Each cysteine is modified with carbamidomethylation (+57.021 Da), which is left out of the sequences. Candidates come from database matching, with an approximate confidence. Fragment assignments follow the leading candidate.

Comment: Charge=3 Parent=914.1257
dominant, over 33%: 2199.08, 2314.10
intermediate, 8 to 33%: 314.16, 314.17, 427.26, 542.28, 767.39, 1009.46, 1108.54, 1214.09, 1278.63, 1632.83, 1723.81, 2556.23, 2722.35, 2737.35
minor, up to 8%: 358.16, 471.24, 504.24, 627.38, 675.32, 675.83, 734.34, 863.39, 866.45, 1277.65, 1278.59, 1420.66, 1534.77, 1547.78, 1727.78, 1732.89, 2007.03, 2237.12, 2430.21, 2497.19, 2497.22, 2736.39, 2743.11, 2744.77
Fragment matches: 504.24 -> y4+, 734.34 -> y6+ +TE, 1009.46 -> y8+ +FQ, 1108.54 -> y9+ +V, 1278.63 -> y11+ +AV, 2199.08 -> y21+, 2314.10 -> y22+ +D, 1214.09 -> y23++ +I, 2556.23 -> y24+ +E, 314.17 -> b3+ +ALE, 427.26 -> b4+ +I, 542.28 -> b5+ +D, 1278.59 -> b13+, 675.32 -> b14++ +A, 767.39 -> b16++ +LA, 1632.83 -> b17+ +V, 866.45 -> b18++ +V, 2007.03 -> b20+ +FQ, 2237.12 -> b22+ +TE, 2497.19 -> b24+ +ME, 358.16 -> internal EID, 471.24 -> internal LEID, 675.83 -> b14++ M+1
Sequences that fit: {"ALEIDPSSADAHAALAVVFQTEMEPK": "99%"}
Modified residues: none; Precursor error: +4.6 ppm; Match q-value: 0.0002; Order taken from the database: A1-L2, P6-A13, F19-Q20, T21-E22, M23-E24, P25-K26

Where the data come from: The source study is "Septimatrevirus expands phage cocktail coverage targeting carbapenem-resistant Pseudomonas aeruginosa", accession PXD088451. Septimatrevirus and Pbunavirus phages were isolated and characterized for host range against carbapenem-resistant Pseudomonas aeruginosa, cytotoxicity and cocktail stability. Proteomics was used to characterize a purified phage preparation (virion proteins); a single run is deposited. Digestion enzyme: trypsin. Which instrument? timsTOF HT.